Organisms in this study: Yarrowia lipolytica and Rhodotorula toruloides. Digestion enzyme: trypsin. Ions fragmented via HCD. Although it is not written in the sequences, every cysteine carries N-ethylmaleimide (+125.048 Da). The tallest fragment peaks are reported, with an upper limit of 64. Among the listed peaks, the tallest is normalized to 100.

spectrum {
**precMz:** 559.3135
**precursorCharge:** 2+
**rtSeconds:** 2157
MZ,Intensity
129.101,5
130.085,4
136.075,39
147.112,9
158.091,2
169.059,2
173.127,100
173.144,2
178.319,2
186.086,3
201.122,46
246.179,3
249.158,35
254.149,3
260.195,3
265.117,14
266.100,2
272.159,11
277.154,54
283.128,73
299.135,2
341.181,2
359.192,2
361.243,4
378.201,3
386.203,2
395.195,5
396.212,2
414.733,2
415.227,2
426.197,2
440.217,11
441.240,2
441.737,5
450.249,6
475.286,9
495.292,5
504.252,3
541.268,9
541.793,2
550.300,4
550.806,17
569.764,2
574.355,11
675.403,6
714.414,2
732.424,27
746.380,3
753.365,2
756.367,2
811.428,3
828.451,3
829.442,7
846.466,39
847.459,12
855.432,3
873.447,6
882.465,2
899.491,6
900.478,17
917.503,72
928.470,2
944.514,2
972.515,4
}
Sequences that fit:
  SLANGTVNTLK: 99%
Modifications: none
Formula: C47H84N14O17
Calculated mass: 1116.6139 Da
Precursor error: -1.3 ppm
Share of listed intensity explained: 56%
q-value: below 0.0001
Neutral mass: 1116.612 Da
Cleavage: one end was not made by the enzyme
Residues the ladder does not order: S1-L2
Peaks accounted for: 173.127: a2; 917.503: y9; 201.122: b2; 846.466: y8; 732.424: y7; 550.806: precursor-17^2+; 900.478: y9-17; 574.355: y5; 272.159: b3; 147.112: y1; 475.286: y4; 829.442: y8-17; 450.249: y9-18^2+; 675.403: y6; 899.491: y9-18; 129.101: y1-18; 130.085: y1-17; 361.243: y3; 828.451: y8-18; 186.086: internal AN; 260.195: y2; 254.149: b3-18; 714.414: y7-18; 414.733: y8-18^2+; 158.091: internal AN-28; 415.227: y8-17^2+; 386.203: b4; 426.197: b5-17